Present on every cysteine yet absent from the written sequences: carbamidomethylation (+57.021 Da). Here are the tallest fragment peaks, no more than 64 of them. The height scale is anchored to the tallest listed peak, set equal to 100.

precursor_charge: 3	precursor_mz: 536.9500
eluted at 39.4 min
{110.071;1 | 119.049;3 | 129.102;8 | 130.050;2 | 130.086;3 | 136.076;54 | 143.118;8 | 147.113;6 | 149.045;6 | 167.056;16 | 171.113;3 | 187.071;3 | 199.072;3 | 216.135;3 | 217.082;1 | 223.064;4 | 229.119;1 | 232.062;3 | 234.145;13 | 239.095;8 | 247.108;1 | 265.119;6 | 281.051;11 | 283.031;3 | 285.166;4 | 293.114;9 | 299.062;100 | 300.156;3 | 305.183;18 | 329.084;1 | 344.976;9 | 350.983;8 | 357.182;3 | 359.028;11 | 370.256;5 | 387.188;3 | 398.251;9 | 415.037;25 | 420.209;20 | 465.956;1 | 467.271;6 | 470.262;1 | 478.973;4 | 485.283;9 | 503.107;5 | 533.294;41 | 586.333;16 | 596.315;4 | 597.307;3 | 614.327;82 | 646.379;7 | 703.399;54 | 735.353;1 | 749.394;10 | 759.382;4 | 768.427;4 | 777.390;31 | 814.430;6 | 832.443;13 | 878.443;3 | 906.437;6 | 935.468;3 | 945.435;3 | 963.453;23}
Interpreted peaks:
- 147.113: y1 +K
- 234.145: y2 +S
- 305.183: y3 +A
- 420.209: y4 +D
- 533.294: y5 +L
- 646.379: y6 +I
- 703.399: y7 +G
- 832.443: y8 +E
- 285.166: b2 +RQ
- 398.251: b3 +L
- 485.283: b4 +S
- 614.327: b5 +E
- 777.390: b6 +Y
- 906.437: b7 +E
- 963.453: b8 +G
- 129.102: y1-H2O
- 130.086: y1-NH3
- 216.135: y2-H2O
- 814.430: y8-H2O
- 467.271: b4-H2O
- 596.315: b5-H2O
- 759.382: b6-H2O
- 945.435: b8-H2O
- 370.256: a3
- 586.333: a5
- 749.394: a6
- 878.443: a7
- 143.118: int GI-CO
- 171.113: int GI
- 187.071: int EG
- 199.072: int SE-H2O
- 217.082: int SE
- 229.119: int LD
- 265.119: int EY-CO
- 293.114: int EY
- 300.156: int EGI
- 387.188: int LDAS
- 136.076: immonium Y
Proposed peptide: RQLSEYEGILDASK
Posterior probability: 90%
Other contenders: n/a
Formula: C69H113N19O25
Precursor error: +7.9 ppm
Intensity explained: 68%
Bond coverage: 12 of 13

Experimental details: The sample was prepared from Homo sapiens. Acquired with HCD fragmentation.